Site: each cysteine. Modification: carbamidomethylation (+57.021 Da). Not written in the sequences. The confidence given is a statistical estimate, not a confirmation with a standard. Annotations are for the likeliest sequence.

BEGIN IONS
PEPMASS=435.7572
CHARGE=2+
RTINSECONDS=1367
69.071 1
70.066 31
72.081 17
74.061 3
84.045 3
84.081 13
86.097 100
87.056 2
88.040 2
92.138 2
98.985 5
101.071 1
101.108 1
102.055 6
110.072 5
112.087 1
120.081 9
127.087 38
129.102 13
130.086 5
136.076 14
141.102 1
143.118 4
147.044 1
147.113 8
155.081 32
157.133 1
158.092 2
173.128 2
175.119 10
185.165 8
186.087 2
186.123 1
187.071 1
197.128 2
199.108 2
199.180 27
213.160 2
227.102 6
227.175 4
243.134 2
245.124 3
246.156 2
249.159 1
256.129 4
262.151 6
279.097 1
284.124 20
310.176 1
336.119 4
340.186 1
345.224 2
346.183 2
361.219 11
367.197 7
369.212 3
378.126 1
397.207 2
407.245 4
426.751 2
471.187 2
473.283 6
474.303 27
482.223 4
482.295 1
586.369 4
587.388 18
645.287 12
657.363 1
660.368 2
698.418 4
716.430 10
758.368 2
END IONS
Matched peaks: 175.12 [y1] | 262.15 [y2] | 361.22 [y3] | 474.30 [y4] | 587.39 [y5] | 716.43 [y6] | 407.25 [y7^2] | 155.08 [b2] | 284.12 [b3] | 397.21 [b4] | 158.09 [y1-17] | 245.12 [y2-17] | 698.42 [y6-18] | 127.09 [a2] | 256.13 [a3] | 369.21 [a4] | 426.75 [prec-18^2] | 185.17 [int. LV-28] | 199.11 [int. PQ[+0.9840]-28] | 199.18 [int. IL-28] | 213.16 [int. LV] | 227.10 [int. PQ[+0.9840]] | 227.18 [int. IL] | 243.13 [int. Q[+0.9840]I] | 340.19 [int. PQ[+0.9840]I] | 70.07 [P immonium] | 72.08 [V immonium] | 86.10 [L/I immonium] | 112.09 [R-17 immonium]
Possible sequences: {"GPQ[+0.9840]ILVSR": "99%"}
Modified residues: deamidation on Q3 | Precursor error: +3.2 ppm | Explained intensity: 71% | Backbone bonds with an ion: 7 of 7 | Protein: Transcription termination/antitermination protein NusA (nusA, A3DE47) | Neutral mass: 869.500 Da | Order taken from the database: none

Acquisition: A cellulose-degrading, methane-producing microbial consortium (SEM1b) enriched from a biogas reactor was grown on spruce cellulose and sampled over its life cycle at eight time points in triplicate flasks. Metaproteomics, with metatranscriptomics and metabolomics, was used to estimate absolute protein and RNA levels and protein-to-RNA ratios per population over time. The sample: organism: SEM1b microbial consortium (Ruminiclostridium thermocellum, Coprothermobacter proteolyticus, Methanothermobacter thermautotrophicus and others); material: cells from culture; medium: spruce cellulose medium; time: 23 h. Protein cleavage by trypsin. Mass spectrometer Q Exactive, fragmentation HCD.